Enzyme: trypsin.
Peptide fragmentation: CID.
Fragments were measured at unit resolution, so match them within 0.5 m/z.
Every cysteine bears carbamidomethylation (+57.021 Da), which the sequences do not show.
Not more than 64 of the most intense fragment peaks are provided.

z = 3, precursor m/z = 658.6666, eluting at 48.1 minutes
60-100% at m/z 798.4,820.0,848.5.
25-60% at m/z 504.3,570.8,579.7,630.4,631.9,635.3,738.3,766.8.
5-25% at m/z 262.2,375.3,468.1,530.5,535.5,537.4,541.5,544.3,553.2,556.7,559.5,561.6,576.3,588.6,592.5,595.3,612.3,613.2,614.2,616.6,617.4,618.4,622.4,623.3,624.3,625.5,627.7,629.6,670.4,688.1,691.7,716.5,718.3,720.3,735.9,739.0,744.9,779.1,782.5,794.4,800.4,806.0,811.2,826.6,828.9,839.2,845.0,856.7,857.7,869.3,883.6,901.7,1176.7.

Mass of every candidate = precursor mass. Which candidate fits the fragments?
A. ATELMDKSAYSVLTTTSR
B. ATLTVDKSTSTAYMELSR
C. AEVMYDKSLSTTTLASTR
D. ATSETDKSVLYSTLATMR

ATLTVDKSTSTAYMELSR (B). Matched b and y ion counts: 4 for A, 19 for B, 3 for C and 4 for D.

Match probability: 99%
Peak assignments:
798.4: y6
635.3: y5
504.3: y4
579.7: y10^2 or b12-H2O^2
800.4: b15^2
845.0: y15^2
869.3: y7
670.4: b13^2
744.9: y13^2
901.7: y16^2
794.4: y14^2
1176.7: b12
735.9: b14^2 or y13-H2O^2
375.3: y3
262.2: y2